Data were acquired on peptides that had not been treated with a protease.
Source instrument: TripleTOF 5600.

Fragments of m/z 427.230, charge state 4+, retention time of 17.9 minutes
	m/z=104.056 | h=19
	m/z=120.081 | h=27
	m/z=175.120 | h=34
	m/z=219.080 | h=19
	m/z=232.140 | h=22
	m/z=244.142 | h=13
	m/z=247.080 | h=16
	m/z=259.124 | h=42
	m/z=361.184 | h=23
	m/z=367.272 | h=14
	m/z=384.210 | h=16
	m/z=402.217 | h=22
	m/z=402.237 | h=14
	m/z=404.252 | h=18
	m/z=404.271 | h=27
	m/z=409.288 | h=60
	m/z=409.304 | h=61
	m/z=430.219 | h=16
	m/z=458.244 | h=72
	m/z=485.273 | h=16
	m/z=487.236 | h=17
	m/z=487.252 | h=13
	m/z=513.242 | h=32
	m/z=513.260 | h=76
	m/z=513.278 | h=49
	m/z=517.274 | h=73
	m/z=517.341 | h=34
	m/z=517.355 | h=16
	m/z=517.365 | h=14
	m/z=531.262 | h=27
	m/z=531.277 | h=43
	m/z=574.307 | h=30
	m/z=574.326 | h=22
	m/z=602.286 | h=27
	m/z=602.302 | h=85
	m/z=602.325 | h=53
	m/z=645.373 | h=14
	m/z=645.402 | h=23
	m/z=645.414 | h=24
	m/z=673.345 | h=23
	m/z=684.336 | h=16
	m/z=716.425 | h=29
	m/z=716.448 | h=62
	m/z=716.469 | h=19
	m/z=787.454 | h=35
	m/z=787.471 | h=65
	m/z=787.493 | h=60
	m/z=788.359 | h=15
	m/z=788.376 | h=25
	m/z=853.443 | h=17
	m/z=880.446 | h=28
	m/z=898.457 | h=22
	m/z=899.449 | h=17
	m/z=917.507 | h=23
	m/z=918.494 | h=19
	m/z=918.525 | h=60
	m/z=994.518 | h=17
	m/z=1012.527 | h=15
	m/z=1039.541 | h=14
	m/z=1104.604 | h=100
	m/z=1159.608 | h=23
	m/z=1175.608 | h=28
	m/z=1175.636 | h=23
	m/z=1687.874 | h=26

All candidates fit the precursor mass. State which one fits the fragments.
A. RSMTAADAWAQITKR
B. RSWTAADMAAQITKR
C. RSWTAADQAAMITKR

Option B.

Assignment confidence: almost certain
Assignments: 175.120 [y1], 404.271 [y3], 517.341 [y4], 645.402 [y5], 716.448 [y6], 787.471 [y7], 918.525 [y8], 517.274 [y9++], 1104.604 [y10], 1175.608 [y11], 244.142 [b2], 430.219 [b3], 531.262 [b4], 602.302 [b5], 673.345 [b6], 788.376 [b7], 513.260 [b4-H2O], 402.217 [a3], 574.307 [a5], 853.443 [p++]